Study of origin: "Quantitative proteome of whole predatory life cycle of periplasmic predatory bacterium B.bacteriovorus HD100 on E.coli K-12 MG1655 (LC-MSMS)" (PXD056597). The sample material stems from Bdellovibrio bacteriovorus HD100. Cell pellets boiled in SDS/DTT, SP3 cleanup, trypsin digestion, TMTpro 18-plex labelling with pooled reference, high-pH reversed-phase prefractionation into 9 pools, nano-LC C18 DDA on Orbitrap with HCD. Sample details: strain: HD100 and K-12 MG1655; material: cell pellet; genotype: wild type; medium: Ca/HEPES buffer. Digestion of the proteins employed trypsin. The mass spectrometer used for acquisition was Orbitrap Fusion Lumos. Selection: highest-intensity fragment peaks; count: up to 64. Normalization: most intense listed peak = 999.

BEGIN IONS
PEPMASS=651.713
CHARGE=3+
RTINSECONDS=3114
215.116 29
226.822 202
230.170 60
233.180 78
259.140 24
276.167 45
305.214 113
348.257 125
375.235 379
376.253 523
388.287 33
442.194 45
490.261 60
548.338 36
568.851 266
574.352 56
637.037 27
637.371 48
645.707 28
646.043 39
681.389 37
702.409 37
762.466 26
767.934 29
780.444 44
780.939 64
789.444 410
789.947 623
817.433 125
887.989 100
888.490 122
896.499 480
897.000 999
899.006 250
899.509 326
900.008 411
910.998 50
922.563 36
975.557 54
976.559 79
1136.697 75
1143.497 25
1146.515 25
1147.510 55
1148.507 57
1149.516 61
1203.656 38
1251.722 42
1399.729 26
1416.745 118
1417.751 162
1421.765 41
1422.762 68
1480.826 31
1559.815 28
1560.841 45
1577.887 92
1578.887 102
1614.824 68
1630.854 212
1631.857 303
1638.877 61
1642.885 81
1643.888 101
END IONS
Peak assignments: 276.167 -> y2 | 375.235 -> y3 | 490.261 -> y4 | 922.563 -> y5 | 1136.697 -> y7 | 568.851 -> y7^2+ | 1251.722 -> y8 | 1480.826 -> y10 | 1577.887 -> y11 | 789.444 -> y11^2+ | 376.253 -> b1 | 574.352 -> b3 | 702.409 -> b4 | 817.433 -> b5 | 1578.887 -> b9 | 789.947 -> b9^2+ | 259.140 -> y2-NH3 | 681.389 -> y9-H2O^2+ | 1560.841 -> y11-NH3 | 780.444 -> y11-H2O^2+ | 348.257 -> a1 | 645.707 -> prec-H2O^3+ | 646.043 -> prec-NH3^3+ | 442.194 -> internal-PTQD | 762.466 -> internal-DTLK(+304.21) | 305.214 -> cleaved tag
Ranked matches:
1. (+304.21)-APTQDTLK(+304.21)DVTR (firm)
PTMs: a TMTpro tag on the N-terminus and a TMTpro tag on K8 | Matched intensity: 41% | Cleavages seen: 9 of 11 | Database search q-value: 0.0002 | Neutral mass: 1952.117 Da | Stretches of unproven order: T6-L7, T11-R12